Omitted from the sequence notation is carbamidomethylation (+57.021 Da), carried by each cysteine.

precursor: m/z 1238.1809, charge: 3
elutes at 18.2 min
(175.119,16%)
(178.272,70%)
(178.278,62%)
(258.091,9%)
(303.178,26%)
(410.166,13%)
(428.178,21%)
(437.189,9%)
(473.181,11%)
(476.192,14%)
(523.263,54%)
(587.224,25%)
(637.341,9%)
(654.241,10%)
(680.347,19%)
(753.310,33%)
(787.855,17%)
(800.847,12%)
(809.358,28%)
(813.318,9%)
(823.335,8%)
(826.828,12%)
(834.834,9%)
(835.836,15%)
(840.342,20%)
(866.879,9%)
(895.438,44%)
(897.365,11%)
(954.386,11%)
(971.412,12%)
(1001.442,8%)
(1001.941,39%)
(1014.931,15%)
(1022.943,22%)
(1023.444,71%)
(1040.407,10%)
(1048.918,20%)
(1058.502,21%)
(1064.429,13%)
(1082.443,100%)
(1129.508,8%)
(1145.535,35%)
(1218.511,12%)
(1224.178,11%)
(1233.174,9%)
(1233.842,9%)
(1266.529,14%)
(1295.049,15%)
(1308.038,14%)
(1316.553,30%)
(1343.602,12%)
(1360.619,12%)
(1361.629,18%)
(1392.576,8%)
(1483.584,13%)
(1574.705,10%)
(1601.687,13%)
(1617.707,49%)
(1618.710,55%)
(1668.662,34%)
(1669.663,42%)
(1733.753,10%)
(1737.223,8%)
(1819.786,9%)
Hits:
- GGQGHGCVSGGQPSGCGQPESNPCSQSYSQR[Deamidated]GYGAR, 0.90
Modifications: citrullination on R31; Calculated monoisotopic mass: 3711.5234 Da; Precursor mass error: -0.7 ppm; Matched intensity: 58%; Cleavages seen: 19 of 35; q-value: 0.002; Organism: Homo sapiens; Order taken from the database: G1-H5, G6-C7, P13-S14, G15-C16, G17-Q18, P19-N22, P23-C24, S25-Q26, S29-Q30, G32-Y33, G34-A35
Ions assigned:
(175.119,16%) "y1"
(178.272,70%) "?"
(178.278,62%) "?"
(258.091,9%) "int PC"
(303.178,26%) "y3"
(410.166,13%) "?"
(428.178,21%) "int PESN"
(437.189,9%) "b5"
(473.181,11%) "int PCSQ"
(476.192,14%) "?"
(523.263,54%) "y5"
(587.224,25%) "int PSGCGQ"
(637.341,9%) "?"
(654.241,10%) "b7"
(680.347,19%) "y6"
(753.310,33%) "b8"
(787.855,17%) "?"
(800.847,12%) "y14-NH3++"
(809.358,28%) "y14++"
(813.318,9%) "?"
(823.335,8%) "?"
(826.828,12%) "?"
(834.834,9%) "b18++"
(835.836,15%) "?"
(840.342,20%) "b9"
(866.879,9%) "?"
(895.438,44%) "y8"
(897.365,11%) "b10"
(954.386,11%) "b11"
(971.412,12%) "?"
(1001.442,8%) "?"
(1001.941,39%) "?"
(1014.931,15%) "?"
(1022.943,22%) "y18++"
(1023.444,71%) "?"
(1040.407,10%) "?"
(1048.918,20%) "?"
(1058.502,21%) "y9"
(1064.429,13%) "b12-H2O"
(1082.443,100%) "b12"
(1129.508,8%) "?"
(1145.535,35%) "y10"
(1218.511,12%) "?"
(1224.178,11%) "?"
(1233.174,9%) "?"
(1233.842,9%) "?"
(1266.529,14%) "b14"
(1295.049,15%) "?"
(1308.038,14%) "?"
(1316.553,30%) "?"
(1343.602,12%) "y12-NH3"
(1360.619,12%) "y12"
(1361.629,18%) "y12 M+1"
(1392.576,8%) "?"
(1483.584,13%) "b16"
(1574.705,10%) "?"
(1601.687,13%) "?"
(1617.707,49%) "y14"
(1618.710,55%) "y14 M+1"
(1668.662,34%) "b18"
(1669.663,42%) "b18 M+1"
(1733.753,10%) "?"
(1737.223,8%) "?"
(1819.786,9%) "?"

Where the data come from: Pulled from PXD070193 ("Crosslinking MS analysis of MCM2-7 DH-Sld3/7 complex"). Material from Saccharomyces cerevisiae was analysed. Sample details: run type: fraction series; material: purified MCM2-7 double hexamer-Sld3/Sld7 protein complex; treatment: BS3 crosslinking; dose: 5 mM BS3; extract: tryptic peptides, size exclusion enriched crosslinked peptides; fraction: SEC fraction 8. Enzymatic digestion was performed using trypsin. Spectrometer: Orbitrap Fusion Lumos.